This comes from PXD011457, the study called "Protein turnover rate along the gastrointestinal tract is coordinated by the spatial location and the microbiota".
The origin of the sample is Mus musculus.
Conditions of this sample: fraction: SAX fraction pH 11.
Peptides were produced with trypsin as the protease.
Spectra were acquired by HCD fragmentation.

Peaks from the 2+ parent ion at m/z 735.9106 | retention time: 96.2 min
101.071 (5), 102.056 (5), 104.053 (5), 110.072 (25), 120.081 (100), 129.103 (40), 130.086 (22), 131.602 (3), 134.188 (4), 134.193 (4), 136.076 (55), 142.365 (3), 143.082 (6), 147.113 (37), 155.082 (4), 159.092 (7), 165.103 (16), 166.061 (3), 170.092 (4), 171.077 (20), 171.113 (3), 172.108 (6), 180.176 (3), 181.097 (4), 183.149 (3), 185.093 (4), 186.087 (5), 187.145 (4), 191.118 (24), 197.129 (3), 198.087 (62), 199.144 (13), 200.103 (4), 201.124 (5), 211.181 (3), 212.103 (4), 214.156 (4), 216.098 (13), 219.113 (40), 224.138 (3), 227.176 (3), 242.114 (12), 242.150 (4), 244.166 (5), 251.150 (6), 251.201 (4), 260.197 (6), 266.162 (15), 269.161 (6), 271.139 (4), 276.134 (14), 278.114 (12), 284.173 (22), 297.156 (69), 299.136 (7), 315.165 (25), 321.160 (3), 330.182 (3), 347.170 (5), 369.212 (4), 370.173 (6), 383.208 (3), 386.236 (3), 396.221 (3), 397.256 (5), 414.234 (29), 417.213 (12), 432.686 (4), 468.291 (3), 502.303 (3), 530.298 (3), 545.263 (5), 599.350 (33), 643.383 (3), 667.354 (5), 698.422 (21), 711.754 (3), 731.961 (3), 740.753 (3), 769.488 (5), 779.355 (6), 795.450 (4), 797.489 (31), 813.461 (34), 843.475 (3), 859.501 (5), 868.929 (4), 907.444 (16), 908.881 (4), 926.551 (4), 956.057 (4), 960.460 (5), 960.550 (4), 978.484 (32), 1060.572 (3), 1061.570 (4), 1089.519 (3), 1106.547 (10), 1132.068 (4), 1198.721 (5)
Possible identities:
#1 [+57.0215]-GTVVMIPTFALHK (confidence 70%)
Precursor neutral mass: 1469.807 Da
Fragment annotation:
- 104.053: M immonium
- 110.072: H immonium
- 120.081: F immonium
- 129.103: y1-H2O
- 130.086: y1-NH3
- 147.113: y1
- 191.118: internal FA-CO
- 198.087: b2-H2O
- 199.144: internal VV
- 201.124: internal TV
- 216.098: b2
- 219.113: internal FA
- 251.150: internal LH
- 266.162: y2-H2O
- 284.173: y2
- 297.156: b3-H2O
- 315.165: b3
- 330.182: internal VVM
- 396.221: b4-H2O
- 397.256: y3
- 414.234: b4
- 417.213: internal PTFA
- 468.291: y4
- 530.298: internal PTFAL
- 667.354: internal PTFALH
- 795.450: y7-H2O
- 813.461: y7
- 926.551: y8